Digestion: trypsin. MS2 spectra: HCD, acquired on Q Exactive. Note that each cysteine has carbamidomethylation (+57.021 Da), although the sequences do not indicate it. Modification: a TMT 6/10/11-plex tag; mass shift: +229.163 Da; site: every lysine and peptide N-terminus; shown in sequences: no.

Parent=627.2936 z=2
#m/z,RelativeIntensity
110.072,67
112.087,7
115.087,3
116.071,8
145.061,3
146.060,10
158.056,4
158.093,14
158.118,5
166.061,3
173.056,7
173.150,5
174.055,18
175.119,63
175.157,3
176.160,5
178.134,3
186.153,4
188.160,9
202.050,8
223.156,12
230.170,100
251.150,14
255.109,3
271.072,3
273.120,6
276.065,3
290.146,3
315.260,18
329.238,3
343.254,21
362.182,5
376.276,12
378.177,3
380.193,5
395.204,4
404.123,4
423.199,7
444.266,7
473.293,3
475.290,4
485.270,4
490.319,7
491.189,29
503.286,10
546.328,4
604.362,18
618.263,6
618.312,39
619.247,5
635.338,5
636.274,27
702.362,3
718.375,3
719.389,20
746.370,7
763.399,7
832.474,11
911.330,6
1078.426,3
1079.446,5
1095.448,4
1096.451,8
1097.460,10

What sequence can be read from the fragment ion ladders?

Precursor at m/z 627.2936 and 2+, hence neutral mass 1252.573 Da.

y ions in order from the C-terminus, measured from water plus a proton (19.018):
y1 175.119: +156.101 = R
y2 290.146: +115.027 = D
y4 636.274: +346.128 = a gap that may be C(+57.02) + W (this step gives no order)
y6 911.330: +275.056 = a gap that may be C(+57.02) + D (this step gives no order)
From the last y ion up to MH+: 342.25 = L/I with the terminal +229.16

From a start of one proton (1.007), the b ions read from the N-terminal end:
b1 343.254: +342.247 = L/I with the terminal +229.16
b2 503.286: +160.032 = C(+57.02)
b3 618.312: +115.026 = D
b4 746.370: +128.058 = Q
Step from the last b ion to MH+ less water: 489.20 = a gap that this step does not resolve

The complement of y 290.146 lies 218.07 from b 746.370: a gap that may be A + M(+15.99), or M + S (this step gives no order)

Combined: LCDQ<218.07>DR. These steps give only the mass of each gap. Leu and Ile weigh the same, so both are written L.

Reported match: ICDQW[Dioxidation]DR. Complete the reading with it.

218.07 = W[Dioxidation] (calculated 218.069)
Calculated mass 1252.571 Da; observed 1252.573 Da.

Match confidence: probable, 90%
Identified fragments:
y_1 175.119
y_2 290.146
y_4 636.274
y_6 911.330
b_1 343.254
b_2 503.286
b_3 618.312
b_4 746.370
y_1-NH3 158.093
y_2-NH3 273.120
y_3-NH3 491.189
y_4-H2O 618.263
y_4-NH3 619.247
b_2-H2O 485.270
a_1 315.260
a_2 475.290
a_4 718.375
CDQ internal 404.123
immonium R-NH3 112.087
whole tag 230.170